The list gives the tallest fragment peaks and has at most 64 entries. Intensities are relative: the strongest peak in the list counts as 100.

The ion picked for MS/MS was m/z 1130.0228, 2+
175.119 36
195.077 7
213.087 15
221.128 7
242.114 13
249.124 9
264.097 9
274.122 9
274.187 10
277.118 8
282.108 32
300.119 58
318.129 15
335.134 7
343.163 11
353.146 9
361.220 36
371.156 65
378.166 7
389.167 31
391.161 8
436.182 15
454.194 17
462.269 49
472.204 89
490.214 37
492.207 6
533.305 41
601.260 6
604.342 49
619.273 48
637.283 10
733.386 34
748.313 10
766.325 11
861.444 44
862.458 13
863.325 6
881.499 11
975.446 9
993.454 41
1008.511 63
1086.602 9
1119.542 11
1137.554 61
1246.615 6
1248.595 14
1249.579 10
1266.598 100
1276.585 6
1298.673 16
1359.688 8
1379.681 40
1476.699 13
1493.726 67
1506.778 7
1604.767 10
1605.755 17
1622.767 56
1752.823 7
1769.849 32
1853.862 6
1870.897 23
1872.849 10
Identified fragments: 175.12 (y1 +R) | 274.19 (y2 +V) | 361.22 (y3 +S) | 462.27 (y4 +T) | 533.31 (y5 +A) | 604.34 (y6 +A) | 733.39 (y7 +E) | 861.44 (y8 +Q) | 1008.51 (y9 +F) | 1137.55 (y10 +E) | 1266.60 (y11 +E) | 1379.68 (y12 +L) | 1493.73 (y13 +N) | 1622.77 (y14 +E) | 1769.85 (y15 +F) | 1870.90 (y16 +T) | 318.13 (b3 +[+42.0106]-STS) | 389.17 (b4 +A) | 490.21 (b5 +T) | 637.28 (b6 +F) | 766.33 (b7 +E) | 993.45 (b9 +NL) | 1119.54 (y10-H2O) | 1248.60 (y11-H2O) | 1249.58 (y11-NH3) | 1476.70 (y13-NH3) | 1604.77 (y14-H2O) | 1605.76 (y14-NH3) | 1752.82 (y15-NH3) | 1853.86 (y16-NH3) | 213.09 (b2-H2O) | 300.12 (b3-H2O) | 371.16 (b4-H2O) | 472.20 (b5-H2O) | 619.27 (b6-H2O) | 748.31 (b7-H2O) | 975.45 (b9-H2O) | 221.13 (internal-TF-CO) | 249.12 (internal-TF) | 277.12 (internal-FE) | 378.17 (internal-TFE) | 391.16 (internal-FEN) | 492.21 (internal-TFEN)
Peptide: [+42.0106]-STSATFENLEEFQEAATSVR
Match confidence: 0.99
Alternative assignments: n/a
Modifications: acetylation on the N-terminus | Chemical formula: C96H147N25O38 | Monoisotopic mass: 2258.0339 Da | Explained intensity: 85% | Organism: Dreissena polymorpha | Order not fixed by the main ion series: S1-S3

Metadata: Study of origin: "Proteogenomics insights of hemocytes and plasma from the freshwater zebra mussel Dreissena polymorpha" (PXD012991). The analysed material came from Dreissena polymorpha. The enzyme used for digestion was trypsin. Spectra from Q Exactive.